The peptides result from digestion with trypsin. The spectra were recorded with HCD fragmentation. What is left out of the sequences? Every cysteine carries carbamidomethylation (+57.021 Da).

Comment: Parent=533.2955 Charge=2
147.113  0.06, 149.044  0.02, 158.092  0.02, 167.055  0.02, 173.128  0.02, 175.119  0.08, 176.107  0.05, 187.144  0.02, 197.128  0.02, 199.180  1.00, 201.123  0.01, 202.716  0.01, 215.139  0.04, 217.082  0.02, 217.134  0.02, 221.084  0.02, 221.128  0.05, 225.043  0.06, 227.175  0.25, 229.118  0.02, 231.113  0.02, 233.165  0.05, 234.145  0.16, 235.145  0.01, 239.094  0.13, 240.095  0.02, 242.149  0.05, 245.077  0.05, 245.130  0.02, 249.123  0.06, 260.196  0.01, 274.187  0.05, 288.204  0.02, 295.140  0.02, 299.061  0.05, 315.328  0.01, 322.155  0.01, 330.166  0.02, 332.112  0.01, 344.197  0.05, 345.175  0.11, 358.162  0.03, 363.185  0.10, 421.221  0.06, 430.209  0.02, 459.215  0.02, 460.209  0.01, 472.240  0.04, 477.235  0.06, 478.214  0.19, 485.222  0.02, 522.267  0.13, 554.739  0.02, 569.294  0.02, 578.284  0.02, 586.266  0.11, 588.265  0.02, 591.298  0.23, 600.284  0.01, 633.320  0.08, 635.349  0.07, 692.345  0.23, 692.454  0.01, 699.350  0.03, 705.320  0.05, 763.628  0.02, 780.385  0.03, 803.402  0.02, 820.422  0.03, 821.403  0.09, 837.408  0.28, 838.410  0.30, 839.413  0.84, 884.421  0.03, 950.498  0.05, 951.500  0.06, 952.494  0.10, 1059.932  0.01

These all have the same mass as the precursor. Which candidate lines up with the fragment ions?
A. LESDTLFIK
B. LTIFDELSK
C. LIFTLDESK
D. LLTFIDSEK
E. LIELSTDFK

The answer is C.

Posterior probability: 0.99
Fragment ions:
a2+ 199.180
y7+ 839.413
b2+ 227.175
y6+ 692.345
y5+ 591.298
y4+ 478.214
y2+ 234.145
y3-H2O+ 345.175
y3+ 363.185
y8+ 952.494
y7-H2O+ 821.403
internal FT 249.123
y1+ 147.113
internal FTLD 477.235
internal FT-CO 221.128
internal DE 245.077
internal TL 215.139
internal LDE 358.162
internal FT-H2O 231.113
internal TLD 330.166
internal TL-H2O 197.128
internal LD 229.118
internal ES 217.082
internal TL-CO 187.144
internal LD-CO 201.123